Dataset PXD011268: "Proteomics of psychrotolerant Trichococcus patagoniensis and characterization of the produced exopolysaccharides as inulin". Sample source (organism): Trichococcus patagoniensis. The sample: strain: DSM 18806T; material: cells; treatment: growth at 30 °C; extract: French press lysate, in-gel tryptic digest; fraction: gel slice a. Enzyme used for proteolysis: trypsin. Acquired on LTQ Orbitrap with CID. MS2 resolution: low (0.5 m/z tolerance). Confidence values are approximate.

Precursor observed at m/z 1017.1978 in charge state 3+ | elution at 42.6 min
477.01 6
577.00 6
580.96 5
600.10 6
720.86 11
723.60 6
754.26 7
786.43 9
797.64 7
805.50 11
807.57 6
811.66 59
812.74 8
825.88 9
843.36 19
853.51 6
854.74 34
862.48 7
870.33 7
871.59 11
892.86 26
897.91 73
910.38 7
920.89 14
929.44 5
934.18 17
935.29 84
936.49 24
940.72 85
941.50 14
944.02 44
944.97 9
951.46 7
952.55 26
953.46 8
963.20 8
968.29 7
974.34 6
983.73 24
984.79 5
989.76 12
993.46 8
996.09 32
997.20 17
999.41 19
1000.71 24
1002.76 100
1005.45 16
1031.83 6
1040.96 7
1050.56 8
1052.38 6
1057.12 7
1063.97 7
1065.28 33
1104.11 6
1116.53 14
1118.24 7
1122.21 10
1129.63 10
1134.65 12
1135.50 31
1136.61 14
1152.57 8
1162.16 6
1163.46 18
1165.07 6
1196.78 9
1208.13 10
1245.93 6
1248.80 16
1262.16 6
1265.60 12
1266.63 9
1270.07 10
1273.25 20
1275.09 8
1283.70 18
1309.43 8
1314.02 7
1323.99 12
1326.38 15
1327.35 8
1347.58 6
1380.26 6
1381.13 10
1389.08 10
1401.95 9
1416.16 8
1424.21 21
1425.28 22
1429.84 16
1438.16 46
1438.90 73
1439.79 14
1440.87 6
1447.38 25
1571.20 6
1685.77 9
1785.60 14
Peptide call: TEEEEFREIYNMNVISIPTNRPIVR [probable, 90%]
PTMs: none
Bond coverage: 17 of 24
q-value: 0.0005
Source protein: Protein translocase subunit SecA (secA, A0A2T5IMH3)
Measured neutral mass: 3048.572 Da
Peak annotations: 940.72 [y(23)³⁺ or b(15)-H2O²⁺], 897.91 [y(22)³⁺], 811.66 [y(20)³⁺], 1438.16 [b(24)²⁺], 944.02 [y(16)²⁺], 854.74 [y(21)³⁺], 1065.28 [y(18)²⁺], 1135.50 [a(9) or y(10)-NH3], 892.86 [b(14)²⁺], 952.55 [y(8)], 983.73 [y(24)³⁺ or b(16)-H2O²⁺], 1000.71 [y(17)²⁺], 843.36 [b(13)²⁺], 1163.46 [b(9)], 1283.70 [b(21)²⁺], 1326.38 [b(10)], 1265.60 [y(11)], 805.50 [y(14)²⁺], 720.86 [b(11)²⁺], 1389.08 [b(23)²⁺], 1196.78 [b(20)-H2O²⁺], 1266.63 [y(11) isotope], 786.43 [b(12)²⁺], 1685.77 [b(13)], 1050.56 [b(8)], 953.46 [y(8) isotope], 1152.57 [y(10)], 1309.43 [b(10)-NH3], 1327.35 [b(10) isotope], 862.48 [y(15)²⁺], 754.26 [y(6)], 853.51 [y(15)-H2O²⁺], 577.00 [y(10)²⁺], 600.10 [b(5)-H2O]